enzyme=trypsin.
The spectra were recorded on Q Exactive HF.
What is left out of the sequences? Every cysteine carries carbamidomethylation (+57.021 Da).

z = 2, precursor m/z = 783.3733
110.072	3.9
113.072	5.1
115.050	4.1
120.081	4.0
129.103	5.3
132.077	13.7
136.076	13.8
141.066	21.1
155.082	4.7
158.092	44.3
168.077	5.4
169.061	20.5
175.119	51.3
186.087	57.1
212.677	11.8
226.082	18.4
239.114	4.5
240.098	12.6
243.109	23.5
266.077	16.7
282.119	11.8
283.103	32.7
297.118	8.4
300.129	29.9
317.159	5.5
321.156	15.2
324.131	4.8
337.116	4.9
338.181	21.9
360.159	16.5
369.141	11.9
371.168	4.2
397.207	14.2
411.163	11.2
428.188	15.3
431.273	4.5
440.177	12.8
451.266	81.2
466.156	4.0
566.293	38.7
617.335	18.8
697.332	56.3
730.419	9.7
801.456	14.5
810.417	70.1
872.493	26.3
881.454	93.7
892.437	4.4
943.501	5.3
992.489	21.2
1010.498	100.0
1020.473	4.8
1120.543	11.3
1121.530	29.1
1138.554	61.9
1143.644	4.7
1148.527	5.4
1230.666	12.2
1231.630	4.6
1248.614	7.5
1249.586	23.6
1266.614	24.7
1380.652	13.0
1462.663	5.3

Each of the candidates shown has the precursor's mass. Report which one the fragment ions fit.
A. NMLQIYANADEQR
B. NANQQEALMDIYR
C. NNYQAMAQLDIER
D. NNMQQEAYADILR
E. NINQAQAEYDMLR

B fits best.

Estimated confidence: 0.99
Peak assignments: {"imm(Y)": 136.076, "a2": 158.092, "b2-H2O": 168.077, "b2-NH3": 169.061, "y1": 175.119, "b2": 186.087, "internal-NQ": 243.109, "b3-H2O": 282.119, "b3-NH3": 283.103, "b3": 300.129, "y2-NH3": 321.156, "y2": 338.181, "internal-LMD": 360.159, "internal-NQQ": 371.168, "b4-NH3": 411.163, "b4": 428.188, "y3": 451.266, "y4": 566.293, "y5": 697.332, "y6": 810.417, "y7": 881.454, "y8-H2O": 992.489, "y8": 1010.498, "y9-H2O": 1120.543, "y9-NH3": 1121.530, "y9": 1138.554, "y10-H2O": 1248.614, "y10-NH3": 1249.586, "y10": 1266.614, "y11": 1380.652}